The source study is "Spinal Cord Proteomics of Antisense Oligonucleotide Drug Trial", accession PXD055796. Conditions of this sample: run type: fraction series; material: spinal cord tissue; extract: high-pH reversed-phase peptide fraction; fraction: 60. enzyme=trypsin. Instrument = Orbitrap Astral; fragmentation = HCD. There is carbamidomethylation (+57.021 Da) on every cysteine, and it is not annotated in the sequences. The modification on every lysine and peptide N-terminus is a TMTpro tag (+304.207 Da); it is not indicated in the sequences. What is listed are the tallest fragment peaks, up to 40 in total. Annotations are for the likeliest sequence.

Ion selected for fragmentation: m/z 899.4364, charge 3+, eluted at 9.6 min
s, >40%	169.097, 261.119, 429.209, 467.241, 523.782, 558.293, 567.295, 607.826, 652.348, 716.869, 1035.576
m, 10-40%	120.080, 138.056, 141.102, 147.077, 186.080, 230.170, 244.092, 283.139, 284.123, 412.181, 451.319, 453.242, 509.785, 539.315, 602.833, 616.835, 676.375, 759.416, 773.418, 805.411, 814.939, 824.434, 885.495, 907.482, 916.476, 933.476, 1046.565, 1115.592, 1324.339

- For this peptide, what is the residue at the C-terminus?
  Glutamine, Q.

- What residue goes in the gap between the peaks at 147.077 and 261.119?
  It works out to 114.042, which fits asparagine (N) (residue mass 114.043).

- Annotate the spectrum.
  147.077 y1 +Q, 261.119 y2 +N, 429.209 y4 +PA, 539.315 b2 +AY, 676.375 b3 +H, 805.411 b4 +E, 933.476 b5 +Q, 467.241 b5++, 1046.565 b6 +L, 523.782 b6++, 567.295 b7++ +S, 616.835 b8++ +V, 652.348 b9++ +A, 716.869 b10++ +E, 773.418 b11++ +I, 916.476 b14++ +TNA, 244.092 y2-NH3, 412.181 y4-NH3, 1115.592 b7-H2O, 558.293 b7-H2O++, 607.826 b8-H2O++, 814.939 b12-H2O++, 907.482 b14-H2O++, 141.102 internal PA-CO, 169.097 internal PA, 283.139 internal PAN, 120.080 immonium F

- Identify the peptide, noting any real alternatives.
  AYHEQLSVAEITNACFEPANQ, probability 99%

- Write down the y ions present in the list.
  y1, y2 and y4.

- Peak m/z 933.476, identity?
  The signal at m/z 933.476 corresponds to b5, namely the first 5 residues (AYHEQ), charge 1+.